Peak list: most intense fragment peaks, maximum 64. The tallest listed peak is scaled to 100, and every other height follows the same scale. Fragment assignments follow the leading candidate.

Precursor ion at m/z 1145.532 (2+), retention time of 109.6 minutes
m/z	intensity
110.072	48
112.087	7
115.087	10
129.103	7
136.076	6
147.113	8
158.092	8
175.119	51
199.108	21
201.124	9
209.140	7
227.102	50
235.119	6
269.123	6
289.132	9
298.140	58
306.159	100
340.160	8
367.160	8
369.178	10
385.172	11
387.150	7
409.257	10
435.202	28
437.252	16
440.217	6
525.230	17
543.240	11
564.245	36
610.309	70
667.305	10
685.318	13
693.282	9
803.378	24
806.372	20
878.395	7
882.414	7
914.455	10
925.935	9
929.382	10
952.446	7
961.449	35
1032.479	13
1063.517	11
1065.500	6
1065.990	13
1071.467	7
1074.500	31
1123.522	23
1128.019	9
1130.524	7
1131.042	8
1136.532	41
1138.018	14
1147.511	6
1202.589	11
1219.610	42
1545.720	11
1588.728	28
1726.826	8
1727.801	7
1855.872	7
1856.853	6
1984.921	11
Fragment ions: 112.09 immonium R-NH3, 115.09 a2, 158.09 y1-NH3, 175.12 y1, 199.11 internal TP, 227.10 internal PE, 289.13 y2-NH3, 298.14 internal APE, 306.16 y2, 369.18 b4, 385.17 internal PEAS, 387.15 internal PSSD, 435.20 y3, 440.22 b5, 543.24 internal PEASGT, 564.25 y4, 667.31 b8-H2O, 685.32 b8, 693.28 y5, 803.38 y14^2, 806.37 y6, 882.41 y16^2, 925.94 y17^2, 952.45 y18-H2O^2, 961.45 y18^2, 1032.48 y8-NH3, 1065.50 y20-H2O^2, 1065.99 y20-NH3^2, 1071.47 b12, 1074.50 y20^2, 1136.53 precursor-H2O^2, 1202.59 y10-NH3, 1219.61 y10, 1588.73 y14-NH3, 1726.83 b18, 1855.87 b19, 1984.92 b20
What it could be:
1) AAPEASGTPSSDAVSRLEEEMR (confidence 99%)
PTMs: none; Formula: C92H152N28O38S; Intensity explained: 69%

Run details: Species sampled: Homo sapiens. Experimental condition: material: peripheral blood mononuclear cells; treatment: inflammatory stimulation plus dexamethasone; extract: nuclear proteins; method: Q Exactive LC-MS/MS. Proteins were subjected to digestion with trypsin. Fragmented by HCD.